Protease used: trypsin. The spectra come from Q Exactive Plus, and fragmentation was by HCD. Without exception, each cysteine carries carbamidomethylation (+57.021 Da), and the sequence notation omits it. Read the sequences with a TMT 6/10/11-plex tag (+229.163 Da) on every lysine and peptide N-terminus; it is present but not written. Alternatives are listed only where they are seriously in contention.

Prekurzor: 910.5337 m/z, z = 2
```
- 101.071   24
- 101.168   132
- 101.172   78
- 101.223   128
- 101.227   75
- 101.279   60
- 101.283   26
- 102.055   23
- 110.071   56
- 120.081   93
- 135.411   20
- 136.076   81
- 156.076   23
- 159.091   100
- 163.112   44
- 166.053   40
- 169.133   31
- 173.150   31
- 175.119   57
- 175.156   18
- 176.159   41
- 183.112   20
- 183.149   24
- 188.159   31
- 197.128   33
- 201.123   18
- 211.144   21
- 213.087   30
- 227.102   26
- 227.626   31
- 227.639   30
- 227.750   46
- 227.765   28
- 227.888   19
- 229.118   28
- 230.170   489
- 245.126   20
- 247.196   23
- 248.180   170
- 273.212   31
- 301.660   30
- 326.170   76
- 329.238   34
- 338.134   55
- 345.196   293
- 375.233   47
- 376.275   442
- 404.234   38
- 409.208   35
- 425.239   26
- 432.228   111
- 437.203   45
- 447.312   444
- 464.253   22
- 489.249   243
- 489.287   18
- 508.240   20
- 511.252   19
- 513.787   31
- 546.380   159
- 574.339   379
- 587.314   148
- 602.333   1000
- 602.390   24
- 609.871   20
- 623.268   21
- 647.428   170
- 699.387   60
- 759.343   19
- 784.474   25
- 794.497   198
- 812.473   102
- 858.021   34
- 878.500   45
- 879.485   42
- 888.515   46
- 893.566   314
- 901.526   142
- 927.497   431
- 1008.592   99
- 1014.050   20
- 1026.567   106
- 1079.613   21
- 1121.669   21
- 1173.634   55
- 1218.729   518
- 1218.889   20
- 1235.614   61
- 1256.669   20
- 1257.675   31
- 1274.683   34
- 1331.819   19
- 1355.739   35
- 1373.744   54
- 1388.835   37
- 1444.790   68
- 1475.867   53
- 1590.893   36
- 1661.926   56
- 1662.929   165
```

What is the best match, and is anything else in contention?
DSGLPLDVFTVAK
ID confidence: 0.99

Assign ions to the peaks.
602.333 b4 | 1218.729 y9 | 230.170 cleaved tag | 447.312 y2 | 376.275 y1 | 927.497 b7 | 574.339 a4 | 893.566 y6 | 345.196 b1 | 489.249 b3 | 794.497 y5 | 647.428 y4 | 546.380 y3 | 901.526 precursor-H2O(2+) | 432.228 b2 | 1026.567 b8 | 812.473 b6 | 1008.592 y7 | 120.081 Imm-F | 326.170 PLD internal | 1444.790 b12 | 699.387 b5 | 1173.634 b9 | 1373.744 b11 | 1475.867 y12 | 404.234 a2 | 1388.835 y11 | 1355.739 b11-H2O | 1274.683 b10 | 1257.675 b10-H2O+i | 229.118 LD internal | 425.239 PLDV internal | 784.474 a6 | 183.149 LP-CO internal | 1121.669 y8 | 211.144 LP internal | 1256.669 b10-H2O | 183.112 TV-H2O internal | 609.871 y9(2+) | 1331.819 y10 | 201.123 TV internal

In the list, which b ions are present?
b1, b2, b3, b4, b5, b6, b7, b8, b9, b10, b11 and b12.

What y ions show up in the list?
y1, y2, y3, y4, y5, y6, y7, y8, y9, y10, y11 and y12.

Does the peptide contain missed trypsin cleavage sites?
Zero.

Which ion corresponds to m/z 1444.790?
For m/z 1444.790, the assignment is b12: the first 12 residues (DSGLPLDVFTVA), charge 1+.